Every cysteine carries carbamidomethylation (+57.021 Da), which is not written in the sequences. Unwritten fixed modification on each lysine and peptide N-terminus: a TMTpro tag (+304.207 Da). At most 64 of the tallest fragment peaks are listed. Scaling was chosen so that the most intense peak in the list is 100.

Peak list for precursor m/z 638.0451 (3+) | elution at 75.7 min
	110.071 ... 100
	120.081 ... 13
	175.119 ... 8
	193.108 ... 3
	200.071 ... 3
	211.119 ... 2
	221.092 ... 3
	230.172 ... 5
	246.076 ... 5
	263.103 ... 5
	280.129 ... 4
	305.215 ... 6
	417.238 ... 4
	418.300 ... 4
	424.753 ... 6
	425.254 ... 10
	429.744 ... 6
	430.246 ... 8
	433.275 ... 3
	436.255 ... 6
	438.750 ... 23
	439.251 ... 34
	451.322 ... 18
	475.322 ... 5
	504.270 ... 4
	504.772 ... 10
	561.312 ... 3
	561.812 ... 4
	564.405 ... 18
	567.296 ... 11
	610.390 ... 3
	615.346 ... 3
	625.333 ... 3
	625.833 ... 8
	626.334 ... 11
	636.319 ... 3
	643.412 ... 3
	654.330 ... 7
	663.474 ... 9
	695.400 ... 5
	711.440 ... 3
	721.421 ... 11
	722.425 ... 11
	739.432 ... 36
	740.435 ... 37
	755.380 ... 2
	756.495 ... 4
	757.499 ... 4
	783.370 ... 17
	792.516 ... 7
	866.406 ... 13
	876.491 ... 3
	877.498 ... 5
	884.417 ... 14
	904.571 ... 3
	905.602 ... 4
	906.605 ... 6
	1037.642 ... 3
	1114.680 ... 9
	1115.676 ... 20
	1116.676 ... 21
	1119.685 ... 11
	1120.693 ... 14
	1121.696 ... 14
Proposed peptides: {"IGYTHMLEVLK": "high"}
Formula: C76[13C]14H148N16[15N]4O22S
Calculated monoisotopic mass: 1911.1149 Da
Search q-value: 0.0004
Neutral mass: 1911.113 Da
Stretches of unproven order: Y3-T4
Ion assignments: 110.071 H immonium, 739.432 b4, 438.750 b5++, 451.322 y1, 564.405 y2, 721.421 b4-H2O, 663.474 y3, 792.516 y4, 305.215 intact tag, 429.744 b5-H2O++, 475.322 b2, 905.602 y5, 504.270 b6++, 418.300 b1, 876.491 b5, 711.440 a4, 610.390 a3, 625.333 b8++

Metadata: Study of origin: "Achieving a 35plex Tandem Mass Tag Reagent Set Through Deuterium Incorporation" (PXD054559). The sample analysed here came from Homo sapiens. The sample: material: cells. For digestion, trypsin was used. Acquired with HCD fragmentation.